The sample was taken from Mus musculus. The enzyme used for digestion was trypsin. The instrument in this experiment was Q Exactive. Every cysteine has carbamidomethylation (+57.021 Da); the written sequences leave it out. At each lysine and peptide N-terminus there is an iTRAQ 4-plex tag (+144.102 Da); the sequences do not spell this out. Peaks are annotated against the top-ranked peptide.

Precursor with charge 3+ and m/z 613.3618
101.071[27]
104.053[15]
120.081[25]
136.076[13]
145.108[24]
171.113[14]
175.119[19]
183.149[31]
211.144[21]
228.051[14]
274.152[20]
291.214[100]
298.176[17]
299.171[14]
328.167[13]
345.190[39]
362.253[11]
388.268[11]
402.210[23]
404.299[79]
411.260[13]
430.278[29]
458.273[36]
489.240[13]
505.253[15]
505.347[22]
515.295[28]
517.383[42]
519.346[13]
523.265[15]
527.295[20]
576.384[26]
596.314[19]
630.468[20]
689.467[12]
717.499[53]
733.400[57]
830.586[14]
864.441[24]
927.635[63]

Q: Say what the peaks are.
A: y1 +K 291.214, y2 +L 404.299, y3 +T 505.347, y4 +A 576.384, y5 +L 689.467, b4 523.265, b6 +PI 733.400, b7 +M 864.441, b4-H2O 505.253, int SPI 298.176, Imm-M 104.053, Imm-Y 136.076, cleaved tag 145.108

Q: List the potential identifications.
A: AGYSPIMLTALATLK, high

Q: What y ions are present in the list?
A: y1, y2, y3, y4 and y5.

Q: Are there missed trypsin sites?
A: Missed sites: 0.

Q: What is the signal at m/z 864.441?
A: m/z 864.441 is identified as b7, representing the first 7 residues (AGYSPIM), charge 1+.